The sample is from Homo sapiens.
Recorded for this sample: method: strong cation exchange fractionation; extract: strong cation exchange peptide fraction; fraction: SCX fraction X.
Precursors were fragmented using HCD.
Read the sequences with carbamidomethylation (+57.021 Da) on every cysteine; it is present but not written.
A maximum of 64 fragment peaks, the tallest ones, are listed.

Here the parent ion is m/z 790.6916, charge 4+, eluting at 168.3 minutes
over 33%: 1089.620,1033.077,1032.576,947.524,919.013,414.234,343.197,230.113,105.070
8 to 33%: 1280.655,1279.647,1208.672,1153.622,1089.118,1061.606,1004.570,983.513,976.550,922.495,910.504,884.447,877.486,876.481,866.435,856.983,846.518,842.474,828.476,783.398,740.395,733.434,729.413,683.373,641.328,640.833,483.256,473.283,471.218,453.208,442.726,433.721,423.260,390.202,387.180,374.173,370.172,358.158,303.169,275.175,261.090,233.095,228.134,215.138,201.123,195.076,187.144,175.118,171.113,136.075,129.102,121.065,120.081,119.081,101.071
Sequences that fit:
#1 TQIAPGSQTVLGIGPGPADLIDKVTGHLKLY | 0.90
Formula: C143H235N37O43 | Theoretical neutral mass: 3158.7339 Da | Mass error: +1.1 ppm | Explained intensity: 48% | Protein: Peptidyl-tRNA hydrolase 2, mitochondrial (PTRH2, Q9Y3E5) | Order not fixed by the main ion series: T1-Q2, P5-Q8, P15-L28, K29-Y31
Fragment matches:
| m/z | ion |
|---|---|
| 230.113 | b2 |
| 947.524 | y18++ |
| 919.013 | y17++ |
| 1033.077 | y20++ M+1 |
| 414.234 | b4 |
| 1089.620 | y21++ M+1 |
| 343.197 | b3 |
| 1032.576 | y20++ |
| 1089.118 | y21++ |
| 423.260 | y3 |
| 983.513 | b10 |
| 866.435 | b9-H2O |
| 884.447 | b9 |
| 370.172 | int PGSQ |
| 1153.622 | b12 |
| 136.075 | imm(Y) |
| 471.218 | int PGSQT |
| 783.398 | b8 |
| 910.504 | y17-NH3++ |
| 101.071 | imm(Q) |
| 228.134 | int GIG |
Probable second peptide in the scan: MELFSQLFIQAVR (2+, m/z 791.43): y1 175.118, b2 261.090, b3 374.173, y4 473.283, y6 733.434, y7 846.518, y9 1061.606, y10 1208.672